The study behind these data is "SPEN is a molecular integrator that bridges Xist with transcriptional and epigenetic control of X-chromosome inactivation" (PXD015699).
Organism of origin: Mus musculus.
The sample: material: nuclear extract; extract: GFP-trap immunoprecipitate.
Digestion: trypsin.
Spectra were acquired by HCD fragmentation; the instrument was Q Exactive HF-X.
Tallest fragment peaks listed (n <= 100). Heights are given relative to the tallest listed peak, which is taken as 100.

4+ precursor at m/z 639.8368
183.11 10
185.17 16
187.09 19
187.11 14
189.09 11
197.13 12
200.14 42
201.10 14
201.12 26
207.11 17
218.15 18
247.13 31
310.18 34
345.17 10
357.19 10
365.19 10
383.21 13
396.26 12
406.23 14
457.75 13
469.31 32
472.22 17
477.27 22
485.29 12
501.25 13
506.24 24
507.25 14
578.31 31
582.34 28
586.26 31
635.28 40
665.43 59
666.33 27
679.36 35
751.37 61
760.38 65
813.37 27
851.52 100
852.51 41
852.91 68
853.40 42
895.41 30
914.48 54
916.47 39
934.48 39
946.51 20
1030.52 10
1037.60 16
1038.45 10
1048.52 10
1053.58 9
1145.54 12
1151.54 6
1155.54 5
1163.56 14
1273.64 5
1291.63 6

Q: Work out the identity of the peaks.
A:
  218.15 y2 +AK
  406.23 y4 +ST
  477.27 y5 +A
  578.31 y6 +T
  679.36 y7 +T
  934.48 y10 +PGT
  1048.52 y11 +N
  1163.56 y12 +D
  760.38 y15++ +PMK
  507.25 y15+++
  469.31 b5
  665.43 b7 +PV
  851.52 b8 +W
  1037.60 b9 +W
  200.14 y2-H2O
  201.12 y2-NH3
  916.47 y10-H2O
  1030.52 y11-H2O
  1145.54 y12-H2O
  1273.64 y13-H2O
  751.37 y15-H2O++
  189.09 internal ST
  197.13 internal PV
  357.19 internal PMK
  383.21 internal PVW
  396.26 internal VKAP
  472.22 internal PMKD
  586.26 internal PMKDN

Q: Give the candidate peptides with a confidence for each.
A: GLVKAPVWWPMKDNPGTTTASTAK
P(correct): 0.99

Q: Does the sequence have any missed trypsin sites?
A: 2, namely after K4 and K12.

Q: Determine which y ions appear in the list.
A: y2, y4, y5, y6, y7, y10, y11, y12 and y15.

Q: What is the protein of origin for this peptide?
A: Isoform 2 of Four and a half LIM domains protein 1 (Fhl1, P97447-2), residues 168 to 191; number of other genes with the same peptide: 1.

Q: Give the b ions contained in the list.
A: b5, b7, b8 and b9.